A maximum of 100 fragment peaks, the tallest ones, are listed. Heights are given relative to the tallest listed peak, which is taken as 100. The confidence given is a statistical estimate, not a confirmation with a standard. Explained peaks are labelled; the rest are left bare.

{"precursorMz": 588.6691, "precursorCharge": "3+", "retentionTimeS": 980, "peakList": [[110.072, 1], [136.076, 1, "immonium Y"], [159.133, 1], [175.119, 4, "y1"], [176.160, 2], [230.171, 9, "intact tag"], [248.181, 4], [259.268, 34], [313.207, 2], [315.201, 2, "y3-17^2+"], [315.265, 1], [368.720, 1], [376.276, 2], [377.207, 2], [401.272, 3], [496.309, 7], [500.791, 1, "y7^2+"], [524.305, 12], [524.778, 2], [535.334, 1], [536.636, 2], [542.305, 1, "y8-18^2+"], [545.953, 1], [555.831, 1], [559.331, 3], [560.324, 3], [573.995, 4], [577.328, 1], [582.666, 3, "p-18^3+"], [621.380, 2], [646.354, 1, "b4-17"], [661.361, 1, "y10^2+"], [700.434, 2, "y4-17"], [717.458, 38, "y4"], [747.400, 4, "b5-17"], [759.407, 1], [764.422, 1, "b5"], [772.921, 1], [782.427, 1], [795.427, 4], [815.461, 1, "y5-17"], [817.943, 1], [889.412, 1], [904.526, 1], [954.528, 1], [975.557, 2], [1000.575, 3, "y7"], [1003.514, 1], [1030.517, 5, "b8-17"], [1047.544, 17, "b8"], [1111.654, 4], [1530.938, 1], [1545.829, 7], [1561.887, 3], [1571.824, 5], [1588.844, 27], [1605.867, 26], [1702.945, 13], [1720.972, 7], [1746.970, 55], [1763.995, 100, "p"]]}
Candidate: [+229.1629]-GRGYTPADANK[+229.1629]R 0.90
PTMs: a TMT 6/10/11-plex tag on the N-terminus and a TMT 6/10/11-plex tag on K11; Molecular formula: C70[13C]8H128N22[15N]2O22; Monoisotopic mass: 1762.9844 Da; Precursor mass error: +0.6 ppm; Share of listed intensity explained: 43%; From protein: DNA-directed RNA polymerase subunit alpha (rpoA, P20429); Protein positions: 145-156; Organism: Bacillus subtilis

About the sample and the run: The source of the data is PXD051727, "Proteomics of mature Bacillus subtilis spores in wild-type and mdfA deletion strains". The biological material was derived from Bacillus subtilis PY79. The sample: strain: PY79; material: mature spores; extract: high pH reversed-phase peptide fraction; fraction: 4. Proteolysis: trypsin. Acquired on Orbitrap Fusion.